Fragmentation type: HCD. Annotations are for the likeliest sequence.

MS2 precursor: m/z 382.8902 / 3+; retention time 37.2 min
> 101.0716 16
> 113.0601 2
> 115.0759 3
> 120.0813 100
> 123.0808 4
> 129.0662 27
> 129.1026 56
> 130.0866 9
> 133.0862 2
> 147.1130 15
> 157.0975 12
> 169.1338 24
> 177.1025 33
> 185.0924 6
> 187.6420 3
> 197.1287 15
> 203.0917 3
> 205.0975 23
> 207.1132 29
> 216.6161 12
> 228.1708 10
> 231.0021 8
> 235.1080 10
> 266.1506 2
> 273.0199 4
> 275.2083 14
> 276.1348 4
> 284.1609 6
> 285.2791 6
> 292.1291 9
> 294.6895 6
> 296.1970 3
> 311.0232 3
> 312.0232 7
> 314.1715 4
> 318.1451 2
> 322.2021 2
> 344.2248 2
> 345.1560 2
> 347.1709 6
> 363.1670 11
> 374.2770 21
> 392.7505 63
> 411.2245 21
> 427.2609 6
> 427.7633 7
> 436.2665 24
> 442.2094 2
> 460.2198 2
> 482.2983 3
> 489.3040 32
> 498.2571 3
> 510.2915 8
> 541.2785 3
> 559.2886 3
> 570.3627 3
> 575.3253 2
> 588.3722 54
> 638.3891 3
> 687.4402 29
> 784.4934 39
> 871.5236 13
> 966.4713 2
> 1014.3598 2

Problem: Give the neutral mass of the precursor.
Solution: 1145.649 Da = 3 × (m/z − 1.00728).

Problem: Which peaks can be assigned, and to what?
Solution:
ion	m/z
a2	101.0716
imm(F)	120.0813
b2	129.0662
y1-H2O	129.1026
y1-NH3	130.0866
y1	147.1130
internal-SP-CO	157.0975
internal-PV-CO	169.1338
internal-GF-CO	177.1025
internal-SP	185.0924
y3 2+	187.6420
internal-PV	197.1287
internal-GF	205.0975
internal-FS-CO	207.1132
internal-VK	228.1708
internal-FS	235.1080
internal-SPV-H2O	266.1506
y2	275.2083
b3	276.1348
internal-SPV	284.1609
internal-GFS	292.1291
y5 2+	294.6895
internal-PVV	296.1970
internal-VVD	314.1715
y6 2+	344.2248
b4-H2O	345.1560
b4	363.1670
y3	374.2770
y7 2+	392.7505
internal-PVVD	411.2245
y8-H2O 2+	427.2609
y8-H2O 2+ 13C	427.7633
y8 2+	436.2665
b5-H2O	442.2094
b5	460.2198
y4	489.3040
internal-PVVDV	510.2915
b6-H2O	541.2785
b6	559.2886
y5-H2O	570.3627
y5	588.3722
internal-PVVDVK	638.3891
y6	687.4402
y7	784.4934
y8	871.5236

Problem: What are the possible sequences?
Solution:
#1 AGFSPVVDVKK [0.99]

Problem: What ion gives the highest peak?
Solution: The peak at m/z 120.0813 is assigned to imm(F), which represents the immonium ion of phenylalanine.

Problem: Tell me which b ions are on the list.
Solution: b2, b3, b4, b5 and b6.

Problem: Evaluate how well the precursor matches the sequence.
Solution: Using the theoretical m/z of 382.8888, one obtains an error of +3.8 ppm.